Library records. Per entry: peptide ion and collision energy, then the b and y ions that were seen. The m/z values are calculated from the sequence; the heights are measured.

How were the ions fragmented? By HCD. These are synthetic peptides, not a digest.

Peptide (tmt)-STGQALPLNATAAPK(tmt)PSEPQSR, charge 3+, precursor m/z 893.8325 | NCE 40
MZ=175.119|INT=9 (y1)
MZ=262.151|INT=3 (y2)
MZ=317.202|INT=11 (b1)
MZ=418.250|INT=8 (b2)
MZ=475.271|INT=14 (b3)
MZ=487.262|INT=49 (y4)
MZ=603.330|INT=71 (b4)
MZ=627.854|INT=10 (y9²⁺)
MZ=663.372|INT=4 (y10²⁺)
MZ=674.367|INT=100 (b5)
MZ=698.891|INT=2 (y11²⁺)
MZ=703.337|INT=2 (y6)
MZ=784.933|INT=1 (y13²⁺)
MZ=787.451|INT=70 (b6)
MZ=800.390|INT=26 (y7)
MZ=997.588|INT=4 (b8)
MZ=1111.631|INT=3 (b9)
MZ=1157.648|INT=2 (y8)
MZ=1254.700|INT=23 (y9)
MZ=1325.737|INT=7 (y10)
MZ=1396.775|INT=6 (y11)
MZ=1497.822|INT=6 (y12)
MZ=1568.859|INT=3 (y13)
MZ=1682.902|INT=3 (y14)
MZ=1795.986|INT=2 (y15)
MZ=1893.039|INT=5 (y16)

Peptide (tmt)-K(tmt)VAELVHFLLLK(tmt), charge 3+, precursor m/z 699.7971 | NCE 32
MZ=376.276|INT=38 (y1)
MZ=379.270|INT=2 (b3²⁺)
MZ=443.792|INT=10 (b4²⁺)
MZ=489.360|INT=51 (y2)
MZ=500.334|INT=58 (b5²⁺)
MZ=549.868|INT=64 (b6²⁺)
MZ=587.428|INT=2 (b1)
MZ=602.444|INT=41 (y3)
MZ=606.408|INT=2 (y8²⁺)
MZ=618.397|INT=100 (b7²⁺)
MZ=691.932|INT=58 (b8²⁺)
MZ=715.528|INT=53 (y4)
MZ=748.474|INT=45 (b9²⁺)
MZ=805.016|INT=30 (b10²⁺)
MZ=861.558|INT=9 (b11²⁺)
MZ=862.596|INT=45 (y5)
MZ=886.576|INT=6 (b4)
MZ=999.660|INT=28 (b5)
MZ=1098.729|INT=38 (b6)

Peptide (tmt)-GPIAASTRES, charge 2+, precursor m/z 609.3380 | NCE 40
MZ=106.050|INT=7 (y1)
MZ=235.092|INT=3 (y2)
MZ=287.192|INT=70 (b1)
MZ=384.244|INT=11 (b2)
MZ=391.194|INT=9 (y3)
MZ=492.295|INT=39 (b8²⁺)
MZ=497.328|INT=53 (b3)
MZ=556.817|INT=17 (b9²⁺)
MZ=568.366|INT=100 (b4)
MZ=579.273|INT=11 (y5)
MZ=639.403|INT=67 (b5)
MZ=650.310|INT=17 (y6)
MZ=721.348|INT=32 (y7)
MZ=726.435|INT=39 (b6)
MZ=827.482|INT=12 (b7)
MZ=834.432|INT=9 (y8)
MZ=931.484|INT=38 (y9)

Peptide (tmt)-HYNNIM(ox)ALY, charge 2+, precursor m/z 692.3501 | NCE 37
MZ=182.081|INT=4 (y1)
MZ=295.165|INT=3 (y2)
MZ=367.229|INT=13 (b1)
MZ=379.693|INT=100 (b4²⁺)
MZ=436.235|INT=32 (b5²⁺)
MZ=509.753|INT=19 (b6²⁺)
MZ=530.292|INT=9 (b2)
MZ=644.335|INT=13 (b3)
MZ=740.365|INT=3 (y6)
MZ=758.378|INT=62 (b4)
MZ=871.462|INT=20 (b5)
MZ=1018.498|INT=5 (b6)
MZ=1089.535|INT=2 (b7)